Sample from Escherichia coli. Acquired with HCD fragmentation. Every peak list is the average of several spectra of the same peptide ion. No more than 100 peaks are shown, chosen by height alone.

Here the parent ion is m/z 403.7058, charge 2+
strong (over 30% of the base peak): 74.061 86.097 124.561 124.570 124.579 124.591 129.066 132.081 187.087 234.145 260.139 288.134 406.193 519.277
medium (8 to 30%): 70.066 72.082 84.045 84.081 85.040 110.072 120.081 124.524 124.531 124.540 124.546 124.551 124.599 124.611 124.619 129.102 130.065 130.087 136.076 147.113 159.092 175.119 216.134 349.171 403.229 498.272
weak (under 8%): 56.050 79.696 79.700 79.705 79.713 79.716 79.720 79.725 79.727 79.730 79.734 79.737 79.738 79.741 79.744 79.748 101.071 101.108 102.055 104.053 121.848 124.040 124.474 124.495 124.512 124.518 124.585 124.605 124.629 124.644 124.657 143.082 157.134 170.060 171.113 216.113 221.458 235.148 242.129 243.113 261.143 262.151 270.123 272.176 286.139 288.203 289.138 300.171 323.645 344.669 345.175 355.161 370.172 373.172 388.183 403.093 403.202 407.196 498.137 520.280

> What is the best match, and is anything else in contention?
TWIGDSK [very high]

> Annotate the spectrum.
147.113 [y1], 234.145 [y2], 349.171 [y3], 406.193 [y4], 519.277 [y5], 260.139 [y5(2+)], 288.134 [b2], 129.102 [y1-H2O], 130.087 [y1-NH3], 216.134 [y2-H2O], 388.183 [y4-H2O], 344.669 [y6-NH3(2+)], 270.123 [b2-H2O], 74.061 [a1], 286.139 [IGD internal], 373.172 [IGDS internal], 84.081 [imm. K-NH3], 86.097 [imm. L/I], 101.108 [imm. K], 159.092 [imm. W], 235.148 [y2+i], 289.138 [b2+i], 345.175 [y6-NH3(2+)+i], 407.196 [y4+i], 520.280 [y5+i]

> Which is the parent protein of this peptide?
Protein TraE (traE, P08322), residues 150 to 156.

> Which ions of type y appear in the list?
y1, y2, y3, y4 and y5.

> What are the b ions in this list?
b2.